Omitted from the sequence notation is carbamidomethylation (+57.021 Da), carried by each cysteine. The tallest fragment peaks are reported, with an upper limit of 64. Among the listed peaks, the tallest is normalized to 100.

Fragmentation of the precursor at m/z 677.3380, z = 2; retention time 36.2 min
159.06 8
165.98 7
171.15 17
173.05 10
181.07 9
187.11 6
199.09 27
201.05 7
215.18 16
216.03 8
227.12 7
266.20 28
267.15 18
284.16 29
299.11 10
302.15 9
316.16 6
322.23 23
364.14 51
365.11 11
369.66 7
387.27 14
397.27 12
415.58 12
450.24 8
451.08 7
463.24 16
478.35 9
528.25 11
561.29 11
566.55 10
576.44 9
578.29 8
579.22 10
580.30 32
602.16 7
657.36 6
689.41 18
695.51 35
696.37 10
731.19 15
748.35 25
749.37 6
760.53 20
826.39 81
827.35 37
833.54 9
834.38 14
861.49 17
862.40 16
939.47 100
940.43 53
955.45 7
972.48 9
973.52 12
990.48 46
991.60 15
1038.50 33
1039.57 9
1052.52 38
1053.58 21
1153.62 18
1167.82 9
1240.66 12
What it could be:
1) LSTILMDEEFR: 0.99
Mods: none; Monoisotopic mass: 1352.6646 Da; Mass error: -2.3 ppm; Share of listed intensity explained: 47%
What each peak is:
y2	322.23
y4	580.30
y5	695.51
y6	826.39
y7	939.47
y8	1052.52
y9	1153.62
y10	1240.66
b2	201.05
b3	302.15
b5	528.25
b3-H2O	284.16
b4-H2O	397.27
a2	173.05
a4	387.27
y5 13C	696.37
y6 13C	827.35
y7 13C	940.43
y8 13C	1053.58

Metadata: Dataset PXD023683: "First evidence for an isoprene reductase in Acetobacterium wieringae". Sample details: organism: enrichment culture (Acetobacterium wieringae and Comamonas sp.); material: cells; medium: H2/bicarbonate minimal medium; treatment: isoprene; time: 10 days. The protease here was trypsin. Spectra were acquired by HCD fragmentation; the instrument was Orbitrap Fusion Lumos. Low-resolution MS/MS; allow 0.5 m/z on fragment masses.